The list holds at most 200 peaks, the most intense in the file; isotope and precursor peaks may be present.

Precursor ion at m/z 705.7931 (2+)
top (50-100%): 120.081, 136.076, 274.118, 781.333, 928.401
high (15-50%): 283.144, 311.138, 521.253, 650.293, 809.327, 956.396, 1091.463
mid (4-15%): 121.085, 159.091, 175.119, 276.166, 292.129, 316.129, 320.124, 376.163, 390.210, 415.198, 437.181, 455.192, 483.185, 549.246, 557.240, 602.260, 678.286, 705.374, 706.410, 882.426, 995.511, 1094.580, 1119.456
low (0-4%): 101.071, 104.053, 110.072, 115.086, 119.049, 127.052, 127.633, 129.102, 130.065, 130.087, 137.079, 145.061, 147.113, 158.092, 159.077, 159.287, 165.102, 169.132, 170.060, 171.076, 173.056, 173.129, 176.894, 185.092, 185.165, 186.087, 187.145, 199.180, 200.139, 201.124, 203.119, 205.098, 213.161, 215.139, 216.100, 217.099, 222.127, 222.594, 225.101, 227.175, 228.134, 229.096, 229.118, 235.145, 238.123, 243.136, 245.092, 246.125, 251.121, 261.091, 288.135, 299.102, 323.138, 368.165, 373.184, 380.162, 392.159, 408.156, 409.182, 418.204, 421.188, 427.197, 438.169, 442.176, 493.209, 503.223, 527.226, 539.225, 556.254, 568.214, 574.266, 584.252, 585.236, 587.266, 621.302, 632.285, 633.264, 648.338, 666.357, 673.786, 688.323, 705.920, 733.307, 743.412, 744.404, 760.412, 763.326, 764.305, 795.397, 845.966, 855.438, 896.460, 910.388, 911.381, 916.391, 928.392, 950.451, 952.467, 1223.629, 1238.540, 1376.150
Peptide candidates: unknown
Neutral mass: 1409.572 Da

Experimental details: The sample was sourced from Arabidopsis thaliana. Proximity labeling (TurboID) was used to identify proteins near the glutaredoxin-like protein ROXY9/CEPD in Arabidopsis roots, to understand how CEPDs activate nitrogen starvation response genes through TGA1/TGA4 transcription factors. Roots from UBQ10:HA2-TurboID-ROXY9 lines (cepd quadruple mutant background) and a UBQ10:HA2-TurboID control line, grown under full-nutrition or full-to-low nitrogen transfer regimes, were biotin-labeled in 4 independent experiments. The sample: strain: Col-0; material: root; treatment: biotin 150 µM, 1 h; extract: streptavidin pull-down of biotinylated proteins. The peptides result from digestion with trypsin. The experiment used Q Exactive HF as its mass spectrometer. Processing: isotope clusters collapsed and converted to charge 1; other peaks left as measured.